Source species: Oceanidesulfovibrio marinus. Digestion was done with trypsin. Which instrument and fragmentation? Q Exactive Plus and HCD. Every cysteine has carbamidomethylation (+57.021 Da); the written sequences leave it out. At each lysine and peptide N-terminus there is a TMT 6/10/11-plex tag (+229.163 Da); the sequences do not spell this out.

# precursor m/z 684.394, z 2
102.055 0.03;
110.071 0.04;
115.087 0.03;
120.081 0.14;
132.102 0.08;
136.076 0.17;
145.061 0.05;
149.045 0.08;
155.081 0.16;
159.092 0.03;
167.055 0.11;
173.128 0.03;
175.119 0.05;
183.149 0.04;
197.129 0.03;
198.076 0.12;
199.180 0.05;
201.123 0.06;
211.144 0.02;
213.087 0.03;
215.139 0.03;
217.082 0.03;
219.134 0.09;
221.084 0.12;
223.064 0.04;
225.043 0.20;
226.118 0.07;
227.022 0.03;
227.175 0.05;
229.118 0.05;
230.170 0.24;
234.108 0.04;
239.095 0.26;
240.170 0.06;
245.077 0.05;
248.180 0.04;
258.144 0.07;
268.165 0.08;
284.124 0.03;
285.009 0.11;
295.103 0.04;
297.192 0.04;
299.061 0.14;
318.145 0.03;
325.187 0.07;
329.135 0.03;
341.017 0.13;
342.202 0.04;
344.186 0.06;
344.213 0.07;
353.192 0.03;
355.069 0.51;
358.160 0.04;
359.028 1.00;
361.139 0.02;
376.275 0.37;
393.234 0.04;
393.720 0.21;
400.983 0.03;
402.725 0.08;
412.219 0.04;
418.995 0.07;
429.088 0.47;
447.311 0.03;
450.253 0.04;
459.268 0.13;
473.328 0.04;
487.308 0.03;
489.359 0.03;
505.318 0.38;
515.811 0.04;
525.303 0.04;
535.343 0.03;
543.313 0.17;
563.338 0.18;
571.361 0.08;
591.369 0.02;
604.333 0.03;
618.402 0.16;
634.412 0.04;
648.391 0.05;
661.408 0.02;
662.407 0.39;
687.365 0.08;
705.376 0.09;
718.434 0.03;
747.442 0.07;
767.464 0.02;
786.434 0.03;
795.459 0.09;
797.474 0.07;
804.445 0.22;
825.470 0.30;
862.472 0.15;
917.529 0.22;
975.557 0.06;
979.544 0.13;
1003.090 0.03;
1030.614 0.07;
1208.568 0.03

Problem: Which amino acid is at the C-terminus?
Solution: L/I, that is, leucine or isoleucine.

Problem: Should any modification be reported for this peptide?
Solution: None.

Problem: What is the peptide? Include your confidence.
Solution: YGLVYPGLGSL (0.99)

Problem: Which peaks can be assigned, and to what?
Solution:
mz,ion
132.10,y1
136.08,Imm-Y
201.12,y2-H2O
219.13,y2
230.17,cleaved tag
258.14,y3-H2O
393.23,b1
450.25,b2
525.30,y6-H2O
535.34,a3
543.31,y6
563.34,b3
634.41,a4
662.41,b4
797.47,a5
825.47,b5
975.56,y10
979.54,b7

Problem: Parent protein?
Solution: Glutamate decarboxylase (E8L03_10135, A0ABX6NG61), residues 326 to 336 (shared; other genes: 1).

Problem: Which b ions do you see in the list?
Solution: b1, b2, b3, b4, b5 and b7.